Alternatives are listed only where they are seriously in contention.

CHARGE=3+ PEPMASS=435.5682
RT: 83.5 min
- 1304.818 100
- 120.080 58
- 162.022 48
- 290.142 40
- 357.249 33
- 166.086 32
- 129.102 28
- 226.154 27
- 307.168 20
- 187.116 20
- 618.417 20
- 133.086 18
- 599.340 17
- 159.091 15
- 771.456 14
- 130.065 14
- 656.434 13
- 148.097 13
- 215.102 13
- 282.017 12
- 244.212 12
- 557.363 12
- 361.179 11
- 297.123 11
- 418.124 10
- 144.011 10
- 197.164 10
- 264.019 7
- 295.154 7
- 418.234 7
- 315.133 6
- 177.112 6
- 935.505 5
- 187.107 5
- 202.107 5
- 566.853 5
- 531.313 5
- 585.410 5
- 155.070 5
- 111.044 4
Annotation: {"y_1 +F": 166.086, "b_5": 599.340, "F immonium": 120.080, "W immonium": 159.091}
Likeliest peptide: KILEDPKWEF [low]
Precursor neutral mass: 1303.683 Da

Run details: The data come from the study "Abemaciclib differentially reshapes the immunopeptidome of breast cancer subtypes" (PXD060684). Organism: Homo sapiens. Sample details: strain: CAMA-1; material: cell line; health: breast adenocarcinoma (HR+); treatment: abemaciclib. Note that the peptides were measured with no protease digestion. Instrument of acquisition: LTQ FT.